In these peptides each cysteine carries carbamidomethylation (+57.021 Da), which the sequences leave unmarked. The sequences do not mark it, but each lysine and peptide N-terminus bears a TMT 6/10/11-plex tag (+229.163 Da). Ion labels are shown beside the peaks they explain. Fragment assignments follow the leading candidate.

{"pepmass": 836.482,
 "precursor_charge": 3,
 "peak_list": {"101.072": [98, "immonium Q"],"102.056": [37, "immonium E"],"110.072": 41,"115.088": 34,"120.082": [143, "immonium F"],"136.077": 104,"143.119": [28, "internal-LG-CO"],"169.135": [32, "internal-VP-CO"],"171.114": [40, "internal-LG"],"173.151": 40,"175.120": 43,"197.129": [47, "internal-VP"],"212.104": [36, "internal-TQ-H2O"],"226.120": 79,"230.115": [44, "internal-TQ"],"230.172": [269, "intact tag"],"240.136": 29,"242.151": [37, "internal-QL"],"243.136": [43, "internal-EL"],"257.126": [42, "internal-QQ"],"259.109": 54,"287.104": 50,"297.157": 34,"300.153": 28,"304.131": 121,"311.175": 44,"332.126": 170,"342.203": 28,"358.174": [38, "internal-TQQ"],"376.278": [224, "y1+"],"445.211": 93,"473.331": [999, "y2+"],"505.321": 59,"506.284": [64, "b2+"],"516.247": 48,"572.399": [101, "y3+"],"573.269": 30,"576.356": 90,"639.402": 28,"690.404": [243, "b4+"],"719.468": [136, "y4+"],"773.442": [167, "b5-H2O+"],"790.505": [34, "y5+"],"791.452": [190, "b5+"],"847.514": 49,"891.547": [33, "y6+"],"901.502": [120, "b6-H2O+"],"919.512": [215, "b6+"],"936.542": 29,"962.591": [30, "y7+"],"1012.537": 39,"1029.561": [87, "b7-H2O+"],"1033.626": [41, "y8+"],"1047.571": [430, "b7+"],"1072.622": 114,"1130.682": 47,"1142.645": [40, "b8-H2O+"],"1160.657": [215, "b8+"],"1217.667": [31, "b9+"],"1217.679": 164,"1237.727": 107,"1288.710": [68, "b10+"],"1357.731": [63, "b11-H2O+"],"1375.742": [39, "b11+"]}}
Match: FELATQQLGASVAATAFVPK (0.99)
PTMs: only the fixed ones; Formula: C110[13C]8H189N25[15N]2O32; Matched intensity: 72%; Bond coverage: 17 of 19; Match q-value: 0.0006; Species: Cupriavidus necator; Stretches of unproven order: F1-E2, L3-A4

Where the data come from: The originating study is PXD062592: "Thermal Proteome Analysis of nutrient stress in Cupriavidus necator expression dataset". Taxonomy: Cupriavidus necator H16. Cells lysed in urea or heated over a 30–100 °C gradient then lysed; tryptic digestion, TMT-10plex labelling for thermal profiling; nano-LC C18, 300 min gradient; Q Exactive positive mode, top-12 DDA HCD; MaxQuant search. The sample: strain: H16; material: cells. Digestion enzyme: trypsin. MS instrument: Q Exactive. The peak lists were processed by MaxQuant, which moves fragments of known charge to their 1+ m/z.